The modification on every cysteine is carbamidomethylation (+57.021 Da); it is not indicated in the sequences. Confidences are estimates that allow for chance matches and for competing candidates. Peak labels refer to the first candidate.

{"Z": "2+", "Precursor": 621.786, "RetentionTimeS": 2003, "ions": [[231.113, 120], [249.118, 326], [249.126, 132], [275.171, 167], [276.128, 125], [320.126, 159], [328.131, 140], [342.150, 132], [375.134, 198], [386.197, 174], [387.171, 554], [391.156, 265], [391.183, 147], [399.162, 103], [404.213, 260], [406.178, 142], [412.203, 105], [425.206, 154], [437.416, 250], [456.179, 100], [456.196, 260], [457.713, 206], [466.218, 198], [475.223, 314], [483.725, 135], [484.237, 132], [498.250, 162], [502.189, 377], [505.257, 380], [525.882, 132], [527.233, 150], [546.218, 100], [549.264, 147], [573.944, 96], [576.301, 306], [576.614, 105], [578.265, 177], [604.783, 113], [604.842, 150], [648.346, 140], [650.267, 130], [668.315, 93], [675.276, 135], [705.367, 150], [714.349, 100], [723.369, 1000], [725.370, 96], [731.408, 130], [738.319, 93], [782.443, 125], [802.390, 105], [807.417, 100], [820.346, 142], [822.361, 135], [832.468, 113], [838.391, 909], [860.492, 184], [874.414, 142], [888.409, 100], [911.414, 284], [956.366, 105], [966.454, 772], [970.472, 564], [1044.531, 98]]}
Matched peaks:
275.171  y2+
404.213  y3+
505.257  y4+
576.301  y5+
723.369  y6+
838.391  y7+
966.454  y8+
483.725  y8++
738.319  b6+
386.197  y3-H2O+
705.367  y6-H2O+
475.223  y8-NH3++
387.171  b3-H2O+
502.189  b4-H2O+
249.126  a2+
Match: EFQDFATEQK - secure
Modified residues: none
Molecular formula: C55H79N13O20
Matched intensity: 43%
Cleavages seen: 7 of 9
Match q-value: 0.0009
Protein match: Large ribosomal subunit protein uL3 (rplC, A5FMY1)
Observed mass: 1241.557 Da
Residues the ladder does not order: E1-F2, Q9-K10

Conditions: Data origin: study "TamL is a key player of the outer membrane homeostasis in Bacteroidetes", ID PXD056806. The sample material stems from Flavobacterium johnsoniae. The sample: medium: CYE medium. Cleavage enzyme: trypsin. Measured on timsTOF Pro.